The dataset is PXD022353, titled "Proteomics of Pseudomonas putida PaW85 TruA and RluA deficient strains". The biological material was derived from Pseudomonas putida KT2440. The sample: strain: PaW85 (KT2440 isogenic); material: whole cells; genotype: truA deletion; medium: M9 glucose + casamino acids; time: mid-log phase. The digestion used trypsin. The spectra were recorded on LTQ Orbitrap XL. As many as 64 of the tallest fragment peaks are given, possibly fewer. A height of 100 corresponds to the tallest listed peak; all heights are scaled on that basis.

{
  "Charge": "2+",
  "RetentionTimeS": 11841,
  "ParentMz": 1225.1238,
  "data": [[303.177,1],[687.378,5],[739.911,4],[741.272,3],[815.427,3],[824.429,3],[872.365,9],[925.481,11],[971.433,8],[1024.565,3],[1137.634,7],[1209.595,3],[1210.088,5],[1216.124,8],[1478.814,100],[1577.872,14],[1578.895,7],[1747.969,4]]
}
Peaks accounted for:
y2 +QR: 303.177
y6: 687.378
y7 +H: 824.429
y8 +T: 925.481
y9 +V: 1024.565
y10 +L: 1137.634
y13 +PMI: 1478.814
y13^2+: 739.911
y14 +V: 1577.872
y16 +GL: 1747.969
b8: 872.365
b9 +V: 971.433
b7-H2O: 741.272
precursor-H2O^2+: 1216.124
Peptide call: EAEEQDGLVPMILVTHGVVEQR
Est. probability: 90%
Calculated mass: 2448.2319 Da
Matched intensity: 91%
Bond coverage: 9 of 21
Protein match: Homoserine dehydrogenase (hom, Q88MU8)
Residues: 386-407
Species: Pseudomonas putida
Neutral mass: 2448.233 Da